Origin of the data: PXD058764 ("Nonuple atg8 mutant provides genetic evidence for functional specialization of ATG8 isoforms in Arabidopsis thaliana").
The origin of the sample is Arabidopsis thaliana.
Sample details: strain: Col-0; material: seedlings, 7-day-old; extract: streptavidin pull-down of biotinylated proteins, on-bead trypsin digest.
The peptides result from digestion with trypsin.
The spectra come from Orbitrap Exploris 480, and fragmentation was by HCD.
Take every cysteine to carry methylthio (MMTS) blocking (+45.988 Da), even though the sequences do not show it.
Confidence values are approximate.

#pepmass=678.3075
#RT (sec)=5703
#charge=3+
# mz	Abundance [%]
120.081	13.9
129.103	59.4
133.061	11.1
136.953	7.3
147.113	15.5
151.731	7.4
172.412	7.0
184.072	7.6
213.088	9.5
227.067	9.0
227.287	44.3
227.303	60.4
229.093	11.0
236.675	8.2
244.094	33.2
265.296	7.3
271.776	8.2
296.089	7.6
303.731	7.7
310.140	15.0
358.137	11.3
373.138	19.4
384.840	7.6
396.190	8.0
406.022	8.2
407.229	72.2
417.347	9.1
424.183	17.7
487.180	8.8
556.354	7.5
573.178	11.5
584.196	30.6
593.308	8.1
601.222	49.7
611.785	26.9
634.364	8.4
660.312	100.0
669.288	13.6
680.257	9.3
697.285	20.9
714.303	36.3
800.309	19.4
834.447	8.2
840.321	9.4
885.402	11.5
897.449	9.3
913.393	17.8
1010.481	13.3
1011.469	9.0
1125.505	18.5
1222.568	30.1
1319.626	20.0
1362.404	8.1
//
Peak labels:
- y1-H2O, 129.10
- y1, 147.11
- internal PD, 213.09
- b2-NH3, 227.07
- internal NN, 229.09
- b2, 244.09
- internal PPD, 310.14
- internal ENN, 358.14
- b3, 373.14
- y3, 407.23
- internal PPDN, 424.18
- b4, 487.18
- internal PPDNC, 573.18
- b5-NH3, 584.20
- b5, 601.22
- y10^2+, 611.79
- y5, 634.36
- y11^2+, 660.31
- b6-NH3, 697.29
- b6, 714.30
- y8, 1010.48
- y9, 1125.51
- y10, 1222.57
- y11, 1319.63
First choice: DQENNIPPDNCLNLPYK - 0.99
PTMs: only the fixed ones
Formula: C86H133N23O30S2
Backbone bonds with an ion: 11 of 16
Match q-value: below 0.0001
Observed mass: 2031.901 Da
Residues whose order the peaks leave open: D1-Q2, N10-L12, N13-L14, P15-Y16